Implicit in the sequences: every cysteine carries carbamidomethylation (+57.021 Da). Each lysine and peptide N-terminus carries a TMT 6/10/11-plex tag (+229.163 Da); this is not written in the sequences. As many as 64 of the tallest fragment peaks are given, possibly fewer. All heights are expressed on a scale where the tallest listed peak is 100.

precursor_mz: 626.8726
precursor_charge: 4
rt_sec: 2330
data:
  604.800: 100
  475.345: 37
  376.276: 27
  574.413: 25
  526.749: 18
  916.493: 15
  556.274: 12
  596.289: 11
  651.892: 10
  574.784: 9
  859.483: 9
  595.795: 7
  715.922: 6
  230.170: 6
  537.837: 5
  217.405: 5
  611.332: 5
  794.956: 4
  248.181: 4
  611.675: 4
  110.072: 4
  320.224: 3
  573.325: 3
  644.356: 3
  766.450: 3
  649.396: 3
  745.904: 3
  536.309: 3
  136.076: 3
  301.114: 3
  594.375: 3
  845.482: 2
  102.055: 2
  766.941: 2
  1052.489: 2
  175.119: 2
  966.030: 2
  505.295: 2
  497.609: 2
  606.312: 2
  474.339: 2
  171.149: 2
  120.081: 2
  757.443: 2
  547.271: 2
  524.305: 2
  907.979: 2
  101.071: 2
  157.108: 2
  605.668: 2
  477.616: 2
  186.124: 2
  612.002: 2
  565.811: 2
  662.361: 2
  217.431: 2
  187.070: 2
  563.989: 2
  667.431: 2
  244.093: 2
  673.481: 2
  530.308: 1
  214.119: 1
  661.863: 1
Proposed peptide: LERPVIHIDQTGENVVVK, 99%
Elemental formula: C106[13C]8H192N28[15N]2O32; Theoretical neutral mass: 2503.4528 Da; Error: +3.4 ppm; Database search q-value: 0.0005; Protein: Amine oxidase [flavin-containing] B (Maob, P19643); Position in protein: 231-248
Fragment assignments: 475.345 y2, 376.276 y1, 574.413 y3, 916.493 b14²⁺, 651.892 b9²⁺, 859.483 b13²⁺, 715.922 b10²⁺, 230.170 tag ion, 537.837 b7²⁺, 611.332 b14³⁺, 794.956 b12²⁺, 110.072 H immonium, 573.325 b13³⁺, 644.356 b15³⁺, 766.450 b11²⁺, 301.114 int GEN, 594.375 b8²⁺, 102.055 E immonium, 966.030 b15²⁺, 757.443 b11-H2O²⁺, 907.979 b14-NH3²⁺, 101.071 Q immonium, 477.616 b10³⁺, 186.124 int NV-CO, 187.070 int GE, 244.093 int DQ, 673.481 y4, 530.308 b12³⁺, 214.119 int NV

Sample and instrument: Sample from Rattus norvegicus. Sample conditions: material: adenohypophysis; multiplexed conditions: negative control and GnRH (gonadorelin) treated. The proteins were cleaved with trypsin. Setup: Q Exactive HF, HCD.